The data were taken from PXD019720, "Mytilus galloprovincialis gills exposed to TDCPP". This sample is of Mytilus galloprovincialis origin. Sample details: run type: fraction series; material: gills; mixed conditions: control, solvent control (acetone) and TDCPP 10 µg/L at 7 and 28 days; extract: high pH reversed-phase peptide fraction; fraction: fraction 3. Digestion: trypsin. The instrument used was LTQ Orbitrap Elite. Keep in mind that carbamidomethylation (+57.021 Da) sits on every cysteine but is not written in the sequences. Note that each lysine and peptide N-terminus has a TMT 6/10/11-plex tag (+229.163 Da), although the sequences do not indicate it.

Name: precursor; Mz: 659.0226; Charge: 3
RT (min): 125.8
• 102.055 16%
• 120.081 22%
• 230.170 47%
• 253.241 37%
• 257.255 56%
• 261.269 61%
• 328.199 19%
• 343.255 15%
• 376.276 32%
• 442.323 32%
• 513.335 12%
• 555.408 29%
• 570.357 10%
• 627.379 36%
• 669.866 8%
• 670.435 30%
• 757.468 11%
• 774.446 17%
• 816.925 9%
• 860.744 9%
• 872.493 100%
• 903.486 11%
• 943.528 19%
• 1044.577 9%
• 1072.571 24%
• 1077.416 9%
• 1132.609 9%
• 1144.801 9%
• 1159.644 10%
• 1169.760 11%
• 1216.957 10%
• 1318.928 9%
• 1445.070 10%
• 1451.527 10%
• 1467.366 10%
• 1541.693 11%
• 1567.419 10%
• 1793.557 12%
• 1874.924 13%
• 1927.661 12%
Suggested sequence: LVLDSDAEEFGGHK
Chance of being right: 0.99
Modified residues: only the fixed ones
Theoretical neutral mass: 1974.0464 Da
Explained intensity: 57%
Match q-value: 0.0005
Measured neutral mass: 1974.046 Da
Order taken from the database: none
Interpreted peaks: [(102.055, "immonium E"), (120.081, "immonium F"), (230.170, "tag ion"), (343.255, "b1"), (376.276, "y1"), (442.323, "b2"), (513.335, "y2"), (555.408, "b3"), (570.357, "y3"), (627.379, "y4"), (670.435, "b4"), (757.468, "b5"), (774.446, "y5"), (872.493, "b6"), (903.486, "y6"), (943.528, "b7"), (1044.577, "a8"), (1072.571, "b8")]